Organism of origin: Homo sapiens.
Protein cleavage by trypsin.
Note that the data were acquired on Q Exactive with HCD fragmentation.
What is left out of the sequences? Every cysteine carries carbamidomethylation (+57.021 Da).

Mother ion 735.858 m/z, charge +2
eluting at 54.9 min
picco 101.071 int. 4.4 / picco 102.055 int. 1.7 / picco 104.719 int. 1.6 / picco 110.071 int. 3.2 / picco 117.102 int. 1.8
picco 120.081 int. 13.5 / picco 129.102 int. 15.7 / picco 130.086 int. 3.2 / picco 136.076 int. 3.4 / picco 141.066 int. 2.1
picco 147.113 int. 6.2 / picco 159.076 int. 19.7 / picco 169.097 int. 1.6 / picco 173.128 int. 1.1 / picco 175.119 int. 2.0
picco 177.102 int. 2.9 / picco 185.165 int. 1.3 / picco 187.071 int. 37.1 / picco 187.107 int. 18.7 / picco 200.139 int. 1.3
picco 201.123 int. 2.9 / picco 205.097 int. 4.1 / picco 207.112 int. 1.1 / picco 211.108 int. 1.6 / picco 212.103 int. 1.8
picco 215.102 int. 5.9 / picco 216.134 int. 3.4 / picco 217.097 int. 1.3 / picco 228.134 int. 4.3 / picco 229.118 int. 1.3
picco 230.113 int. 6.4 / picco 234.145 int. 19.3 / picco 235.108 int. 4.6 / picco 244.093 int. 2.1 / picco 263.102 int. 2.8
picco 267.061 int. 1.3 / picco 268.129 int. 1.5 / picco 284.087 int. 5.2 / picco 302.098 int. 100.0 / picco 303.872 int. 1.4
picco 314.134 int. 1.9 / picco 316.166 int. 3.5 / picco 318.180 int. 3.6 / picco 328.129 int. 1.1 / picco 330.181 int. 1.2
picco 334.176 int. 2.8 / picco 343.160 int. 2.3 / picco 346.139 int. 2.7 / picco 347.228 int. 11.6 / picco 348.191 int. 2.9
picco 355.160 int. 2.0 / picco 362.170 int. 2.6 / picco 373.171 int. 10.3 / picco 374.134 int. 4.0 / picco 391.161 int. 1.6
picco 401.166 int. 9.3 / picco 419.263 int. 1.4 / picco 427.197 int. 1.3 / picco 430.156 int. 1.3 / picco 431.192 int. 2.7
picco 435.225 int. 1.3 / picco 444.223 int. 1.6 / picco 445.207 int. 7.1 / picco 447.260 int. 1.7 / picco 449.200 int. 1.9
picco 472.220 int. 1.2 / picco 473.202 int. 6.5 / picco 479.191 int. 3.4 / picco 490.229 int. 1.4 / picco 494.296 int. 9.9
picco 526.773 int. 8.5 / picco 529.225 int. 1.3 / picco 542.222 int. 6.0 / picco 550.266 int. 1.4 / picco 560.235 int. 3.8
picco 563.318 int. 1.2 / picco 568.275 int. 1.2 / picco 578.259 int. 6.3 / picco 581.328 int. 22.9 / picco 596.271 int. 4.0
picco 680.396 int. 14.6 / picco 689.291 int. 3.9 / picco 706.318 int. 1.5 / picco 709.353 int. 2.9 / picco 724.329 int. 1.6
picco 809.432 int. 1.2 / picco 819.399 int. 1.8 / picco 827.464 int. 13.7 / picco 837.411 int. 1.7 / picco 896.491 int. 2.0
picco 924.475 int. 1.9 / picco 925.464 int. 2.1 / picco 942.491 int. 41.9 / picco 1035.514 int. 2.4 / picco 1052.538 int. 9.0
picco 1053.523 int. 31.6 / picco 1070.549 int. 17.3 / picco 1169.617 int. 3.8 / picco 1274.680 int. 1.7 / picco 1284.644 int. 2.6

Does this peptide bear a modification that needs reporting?
Yes. What should be reported: deamidation on N6.

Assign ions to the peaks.
y1	147.11
y2	234.15
y3	347.23
y4	494.30
y5	581.33
y6	680.40
y7	827.46
y8	942.49
y9	1070.55
y10	1169.62
y11	1284.64
b2	187.07
b3	302.10
b4	401.17
b5	529.23
y1-H2O	129.10
y1-NH3	130.09
y2-H2O	216.13
y5-H2O	563.32
y8-H2O	924.48
y8-NH3	925.46
y9-H2O	1052.54
y9-NH3	1053.52
y9-H2O++	526.77
b3-H2O	284.09
a2	159.08
a4	373.17
int VS-H2O	169.10
int IS-CO	173.13
int VS	187.11
int VQ-CO	200.14
int IS	201.12
int SF-CO	207.11
int DV	215.10
int SF-H2O	217.10
int VQ	228.13
int SF	235.11
int QN(deam)	244.09
int N(deam)F	263.10
int FVS-H2O	316.17
int SFI-H2O	330.18
int FVS	334.18
int DVQ	343.16
int SFI	348.19
int N(deam)FV	362.17
int QN(deam)F	391.16
int SFIS	435.23
int VSFI	447.26
int N(deam)FVS	449.20
int VQN(deam)F	490.23
imm Q	101.07
imm F	120.08

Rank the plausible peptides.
{"DADVQN(deam)FVSFISK": 0.99}

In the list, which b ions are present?
b2, b3, b4 and b5.